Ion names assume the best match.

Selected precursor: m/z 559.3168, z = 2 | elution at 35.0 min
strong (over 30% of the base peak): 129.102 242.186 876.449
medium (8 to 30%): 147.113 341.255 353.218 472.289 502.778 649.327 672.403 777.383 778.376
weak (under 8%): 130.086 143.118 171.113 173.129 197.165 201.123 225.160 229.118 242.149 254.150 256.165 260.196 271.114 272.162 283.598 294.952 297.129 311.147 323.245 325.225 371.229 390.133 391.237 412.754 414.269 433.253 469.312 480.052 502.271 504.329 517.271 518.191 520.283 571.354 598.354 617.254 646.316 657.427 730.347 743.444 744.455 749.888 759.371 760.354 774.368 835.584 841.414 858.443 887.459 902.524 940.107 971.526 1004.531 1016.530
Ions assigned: 147.113 y1 +K; 260.196 y2 +L; 391.237 y3 +M; 520.283 y4 +E; 649.327 y5 +E; 777.383 y6 +Q; 876.449 y7 +V; 1004.531 y8 +K; 502.778 y8 2+; 242.186 b2 +LK; 341.255 b3 +V; 469.312 b4 +Q; 598.354 b5 +E; 858.443 b7 +EM; 971.526 b8 +L; 129.102 y1-H2O; 130.086 y1-NH3; 502.271 y4-H2O; 759.371 y6-H2O; 760.354 y6-NH3; 225.160 b2-NH3; 323.245 b3-H2O; 841.414 b7-NH3; 390.133 internal-EEM; 518.191 internal-QEEM
Putative peptide: LKVQEEMLK
Probability correct: 0.99
PTMs: none
Chemical formula: C49H88N12O15S
Calculated mass: 1116.6213 Da
Protein match: Guanylate-binding protein 4 (GBP4, Q96PP9)
Precursor neutral mass: 1116.619 Da

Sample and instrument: Species: Homo sapiens. The peptides result from digestion with trypsin. Fragmentation was done with HCD.